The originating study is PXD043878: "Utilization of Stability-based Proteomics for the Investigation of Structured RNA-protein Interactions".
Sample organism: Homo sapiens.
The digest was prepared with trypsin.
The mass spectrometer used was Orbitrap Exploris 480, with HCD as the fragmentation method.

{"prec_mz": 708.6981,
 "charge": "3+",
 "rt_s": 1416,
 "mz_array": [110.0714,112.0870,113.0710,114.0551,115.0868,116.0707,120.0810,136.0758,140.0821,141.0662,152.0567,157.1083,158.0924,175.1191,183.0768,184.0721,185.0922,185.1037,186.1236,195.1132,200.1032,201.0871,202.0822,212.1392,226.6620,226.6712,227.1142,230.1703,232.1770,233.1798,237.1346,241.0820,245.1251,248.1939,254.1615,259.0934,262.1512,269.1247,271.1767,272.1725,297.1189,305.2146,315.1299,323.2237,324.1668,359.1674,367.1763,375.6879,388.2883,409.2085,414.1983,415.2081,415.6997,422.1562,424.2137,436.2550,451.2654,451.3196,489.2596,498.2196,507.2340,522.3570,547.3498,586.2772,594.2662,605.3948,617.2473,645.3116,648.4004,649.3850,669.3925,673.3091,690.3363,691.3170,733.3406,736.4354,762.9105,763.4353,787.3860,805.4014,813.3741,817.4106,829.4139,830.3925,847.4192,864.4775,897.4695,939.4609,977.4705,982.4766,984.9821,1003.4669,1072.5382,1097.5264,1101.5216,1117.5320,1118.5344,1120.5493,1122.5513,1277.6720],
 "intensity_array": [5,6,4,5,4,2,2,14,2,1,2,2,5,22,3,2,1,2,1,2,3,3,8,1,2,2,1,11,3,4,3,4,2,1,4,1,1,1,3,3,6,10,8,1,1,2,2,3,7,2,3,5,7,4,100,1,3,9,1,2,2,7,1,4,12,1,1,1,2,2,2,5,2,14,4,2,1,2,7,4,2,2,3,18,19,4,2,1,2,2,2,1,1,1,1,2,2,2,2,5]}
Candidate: [Acetyl]-ASNVTNK[TMTpro]TDPRSMNSR
Probability correct: 99%
Not ruled out: none found
Mods: acetylation on the N-terminus and a TMTpro tag on K7; Monoisotopic mass: 2123.0714 Da; Error: +0.5 ppm; Share of listed intensity explained: 60%; Bonds covered: 10 of 15; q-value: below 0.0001; From protein: Heterogeneous nuclear ribonucleoproteins C1/C2 (HNRNPC, P07910); Position in protein: 2-17; Neutral mass: 2123.072 Da
Peak labels: {"112.09": "R-NH3 immonium", "114.06": "b1", "157.11": "y1-H2O", "158.09": "y1-NH3", "175.12": "y1", "183.08": "b2-H2O", "184.07": "internal SN-H2O", "201.09": "b2", "202.08": "internal SN", "245.13": "y2-NH3", "254.16": "internal PR", "262.15": "y2", "297.12": "b3-H2O", "305.21": "tag ion", "315.13": "b3", "359.17": "y3-NH3", "367.18": "y6-NH3(2+)", "375.69": "y6(2+)", "414.20": "b4", "415.21": "y7-H2O(2+)", "415.70": "y7-NH3(2+)", "424.21": "y7(2+)", "498.22": "b5-NH3", "507.23": "y4", "547.35": "internal NK[TMTpro]", "586.28": "internal PRSMN", "594.27": "y5", "648.40": "internal TNK[TMTpro]", "649.39": "internal K[TMTpro]TD", "673.31": "internal PRSMNS", "733.34": "y6-NH3", "829.41": "y7-H2O", "830.39": "y7-NH3", "847.42": "y7", "1277.67": "b9"}